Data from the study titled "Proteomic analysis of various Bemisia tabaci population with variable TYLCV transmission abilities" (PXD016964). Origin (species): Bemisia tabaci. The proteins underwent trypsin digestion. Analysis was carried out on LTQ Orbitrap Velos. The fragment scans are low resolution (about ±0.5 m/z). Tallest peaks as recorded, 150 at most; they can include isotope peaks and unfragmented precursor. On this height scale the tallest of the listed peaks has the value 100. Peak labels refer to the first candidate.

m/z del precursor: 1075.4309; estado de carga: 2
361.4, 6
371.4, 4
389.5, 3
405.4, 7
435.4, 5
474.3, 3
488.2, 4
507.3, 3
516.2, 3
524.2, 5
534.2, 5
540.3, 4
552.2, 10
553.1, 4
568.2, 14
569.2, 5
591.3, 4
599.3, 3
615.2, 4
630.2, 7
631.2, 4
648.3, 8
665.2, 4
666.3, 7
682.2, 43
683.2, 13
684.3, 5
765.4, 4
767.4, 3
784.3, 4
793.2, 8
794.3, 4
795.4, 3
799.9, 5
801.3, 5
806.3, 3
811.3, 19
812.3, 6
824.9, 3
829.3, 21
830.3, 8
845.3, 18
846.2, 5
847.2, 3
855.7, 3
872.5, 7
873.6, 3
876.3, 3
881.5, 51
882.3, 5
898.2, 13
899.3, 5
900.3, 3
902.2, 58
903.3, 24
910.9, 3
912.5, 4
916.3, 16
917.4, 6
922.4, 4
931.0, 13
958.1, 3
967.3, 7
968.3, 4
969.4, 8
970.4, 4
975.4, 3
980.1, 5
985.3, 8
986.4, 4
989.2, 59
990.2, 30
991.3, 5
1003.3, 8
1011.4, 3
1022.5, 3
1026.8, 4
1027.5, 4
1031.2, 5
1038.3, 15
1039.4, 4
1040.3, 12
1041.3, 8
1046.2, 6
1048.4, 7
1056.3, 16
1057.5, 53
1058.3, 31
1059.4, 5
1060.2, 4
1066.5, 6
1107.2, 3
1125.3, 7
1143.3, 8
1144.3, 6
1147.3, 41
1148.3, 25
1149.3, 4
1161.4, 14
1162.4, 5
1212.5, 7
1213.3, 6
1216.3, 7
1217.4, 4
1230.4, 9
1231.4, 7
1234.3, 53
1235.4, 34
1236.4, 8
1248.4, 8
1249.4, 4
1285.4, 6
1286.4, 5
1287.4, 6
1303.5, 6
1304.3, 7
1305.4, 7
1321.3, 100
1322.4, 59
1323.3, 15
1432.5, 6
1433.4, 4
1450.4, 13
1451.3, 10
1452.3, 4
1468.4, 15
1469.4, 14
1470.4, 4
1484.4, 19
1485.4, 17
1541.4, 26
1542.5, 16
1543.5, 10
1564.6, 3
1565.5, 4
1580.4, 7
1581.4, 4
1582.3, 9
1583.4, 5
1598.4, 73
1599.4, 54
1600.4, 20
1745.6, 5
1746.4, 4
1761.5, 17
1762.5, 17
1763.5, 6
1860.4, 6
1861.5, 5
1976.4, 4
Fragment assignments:
mz,ion
568.2,y_4+
682.2,y_5+ +N
845.3,y_6+ +Y
902.2,y_7+ +G
989.2,y_8+ +S
1147.3,y_10+ +AS
1234.3,y_11+ +S
1321.3,y_12+ +S
1484.4,y_13+ +Y
1541.4,y_14+ +G
1598.4,y_15+ +G
1761.5,y_16+ +Y
881.5,y_16++
931.0,y_17++ +V
552.2,b_5+
666.3,b_7+ +GG
829.3,b_8+ +Y
916.3,b_9+ +S
1003.3,b_10+ +S
1161.4,b_12+ +AS
1248.4,b_13+ +S
1468.4,b_15+ +GY
1582.3,b_16+ +N
1745.6,b_17+ +Y
1216.3,y_11-H2O+
1304.3,y_12-NH3+
1580.4,y_15-H2O+
534.2,b_5-H2O+
811.3,b_8-H2O+
898.2,b_9-H2O+
985.3,b_10-H2O+
1056.3,b_11-H2O+
1143.3,b_12-H2O+
1230.4,b_13-H2O+
1287.4,b_14-H2O+
1450.4,b_15-H2O+
1565.5,b_16-NH3+
801.3,a_8+
553.1,b_5+ iso1
569.2,y_4+ iso1
683.2,y_5+ iso1
812.3,b_8-H2O+ iso1
830.3,b_8+ iso1
846.2,y_6+ iso1
899.3,b_9-H2O+ iso1
903.3,y_7+ iso1
917.4,b_9+ iso1
986.4,b_10-H2O+ iso1
990.2,y_8+ iso1
1144.3,b_12-H2O+ iso1
1148.3,y_10+ iso1
1162.4,b_12+ iso1
1231.4,b_13-H2O+ iso1
1235.4,y_11+ iso1
1249.4,b_13+ iso1
1322.4,y_12+ iso1
1451.3,b_15-H2O+ iso1
1469.4,b_15+ iso1
1485.4,y_13+ iso1
1542.5,y_14+ iso1
1583.4,b_16+ iso1
1599.4,y_15+ iso1
1746.4,b_17+ iso1
1762.5,y_16+ iso1
Rank 1: SSDVYGGYSSASSGYNYDDR
Certainty: almost certain
Mods: none; Elemental formula: C90H124N24O38; Mass error: -1.7 ppm; Cleavages seen: 14 of 19; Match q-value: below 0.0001; Precursor neutral mass: 2148.847 Da